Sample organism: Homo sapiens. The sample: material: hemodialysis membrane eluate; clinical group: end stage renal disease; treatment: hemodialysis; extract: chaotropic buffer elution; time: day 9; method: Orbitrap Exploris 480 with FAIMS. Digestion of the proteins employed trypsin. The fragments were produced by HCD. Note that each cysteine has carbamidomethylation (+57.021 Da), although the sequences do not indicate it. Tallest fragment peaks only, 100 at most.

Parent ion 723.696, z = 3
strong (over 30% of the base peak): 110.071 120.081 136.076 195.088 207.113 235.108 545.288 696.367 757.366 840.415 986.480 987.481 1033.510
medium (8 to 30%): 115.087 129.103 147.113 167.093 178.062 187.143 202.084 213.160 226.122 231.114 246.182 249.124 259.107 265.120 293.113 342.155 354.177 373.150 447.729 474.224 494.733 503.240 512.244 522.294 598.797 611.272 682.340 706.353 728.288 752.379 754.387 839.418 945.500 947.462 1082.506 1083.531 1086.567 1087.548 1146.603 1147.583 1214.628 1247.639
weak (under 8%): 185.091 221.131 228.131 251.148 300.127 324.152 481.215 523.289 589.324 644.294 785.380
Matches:
1. GHFLSGWHTIYLPDCRPL (prob. 0.90)
Modified residues: only the fixed ones
Chemical formula: C101H145N27O25S
Bond coverage: 8 of 17
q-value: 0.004
Protein match: Ficolin-2 (FCN2, Q15485)
Residues: 112-129
Organism: Homo sapiens
Observed mass: 2168.066 Da
Order not shown by the fragments: G1-H2, L4-W7, Y11-L12, P13-D14, C15-L18
Marked peaks:
545.288	y4
757.366	y6
1033.510	y8
1146.603	y9
1247.639	y10
195.088	b2
342.155	b3
785.380	b7
512.244	b9++
324.152	b3-H2O
503.240	b9-H2O++
167.093	a2
110.071	H immonium
120.081	F immonium
136.076	Y immonium